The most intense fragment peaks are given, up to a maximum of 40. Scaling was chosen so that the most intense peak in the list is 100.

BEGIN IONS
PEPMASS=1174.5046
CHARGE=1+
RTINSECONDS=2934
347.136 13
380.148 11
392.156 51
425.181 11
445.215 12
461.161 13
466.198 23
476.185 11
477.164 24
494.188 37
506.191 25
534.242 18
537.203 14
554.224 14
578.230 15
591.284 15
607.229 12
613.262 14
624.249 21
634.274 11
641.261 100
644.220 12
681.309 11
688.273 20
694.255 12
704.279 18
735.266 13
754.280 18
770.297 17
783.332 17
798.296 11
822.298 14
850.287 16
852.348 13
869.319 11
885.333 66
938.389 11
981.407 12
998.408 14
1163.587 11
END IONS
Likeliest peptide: SEYNFEDLSA [99%]
Elemental formula: C51H71N11O21
Cleavages seen: 6 of 9
Source protein: Forkhead box protein J3 (FOXJ3, Q9UPW0)
Protein positions: 285-294
Taxon: Homo sapiens
Precursor neutral mass: 1173.497 Da
Residues whose order the peaks leave open: S1-Y3, S9-A10
Ion assignments:
| m/z | ion |
|---|---|
| 380.148 | b3+ |
| 425.181 | int(YNF) |
| 466.198 | a4+ |
| 494.188 | b4+ |
| 506.191 | int(NFED) |
| 534.242 | y5+ |
| 554.224 | int(EYNF) |
| 613.262 | a5+ |
| 641.261 | b5+ |
| 681.309 | y6+ |
| 770.297 | b6+ |
| 885.333 | b7+ |
| 981.407 | b8-NH3+ |
| 998.408 | b8+ |

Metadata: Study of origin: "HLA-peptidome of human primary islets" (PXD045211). In terms of species, the sample is from Homo sapiens. Sample conditions: material: pancreatic islets; clinical group: non-diabetic donor; treatment: none (untreated); extract: HLA class I-bound peptides (W6/32 immunoprecipitation). Undigested sample; no protease applied. MS/MS acquired on timsTOF SCP.